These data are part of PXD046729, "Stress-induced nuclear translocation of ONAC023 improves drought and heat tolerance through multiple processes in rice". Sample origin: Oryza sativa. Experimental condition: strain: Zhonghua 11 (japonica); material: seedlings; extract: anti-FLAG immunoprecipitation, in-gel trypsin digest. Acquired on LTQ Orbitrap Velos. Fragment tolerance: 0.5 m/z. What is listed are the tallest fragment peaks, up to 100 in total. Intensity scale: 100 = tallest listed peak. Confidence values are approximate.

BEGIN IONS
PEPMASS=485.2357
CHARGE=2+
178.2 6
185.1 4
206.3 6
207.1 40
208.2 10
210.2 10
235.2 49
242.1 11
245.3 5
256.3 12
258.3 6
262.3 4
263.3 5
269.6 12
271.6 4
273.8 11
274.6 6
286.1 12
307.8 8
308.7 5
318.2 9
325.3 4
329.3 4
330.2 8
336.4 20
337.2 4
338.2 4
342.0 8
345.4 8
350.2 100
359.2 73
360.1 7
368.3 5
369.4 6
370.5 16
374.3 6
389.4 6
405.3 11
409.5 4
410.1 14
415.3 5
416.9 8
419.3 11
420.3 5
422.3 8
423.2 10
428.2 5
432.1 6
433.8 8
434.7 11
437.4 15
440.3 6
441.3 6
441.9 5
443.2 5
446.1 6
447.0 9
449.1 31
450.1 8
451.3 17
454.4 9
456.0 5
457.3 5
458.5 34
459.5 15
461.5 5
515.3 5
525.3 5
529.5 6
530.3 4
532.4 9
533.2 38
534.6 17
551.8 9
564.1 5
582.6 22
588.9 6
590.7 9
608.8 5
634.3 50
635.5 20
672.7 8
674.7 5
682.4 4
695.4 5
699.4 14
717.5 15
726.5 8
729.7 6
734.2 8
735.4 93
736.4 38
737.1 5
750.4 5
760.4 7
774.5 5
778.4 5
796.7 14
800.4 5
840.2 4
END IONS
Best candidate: M(+15.99)STTSK(+42.01)EK (0.90); else M(+15.99)STTSKEK(+42.01) (0.05)
These differ only in where the modification sits.
PTMs: oxidation on M1 and acetylation on K6
Theoretical neutral mass: 968.4485 Da
Precursor error: +8.6 ppm
Explained intensity: 30%
Measured neutral mass: 968.457 Da
Residues the ladder does not order: M1-S2, S5-K8
Annotated peaks for the leading candidate:
ion	m/z
a2	207.1
b2	235.2
b3-H2O	318.2
b3	336.4
b4-H2O	419.3
b4	437.4
y4	533.2
y5	634.3
y5 isotope	635.5
y6	735.4
y6 isotope	736.4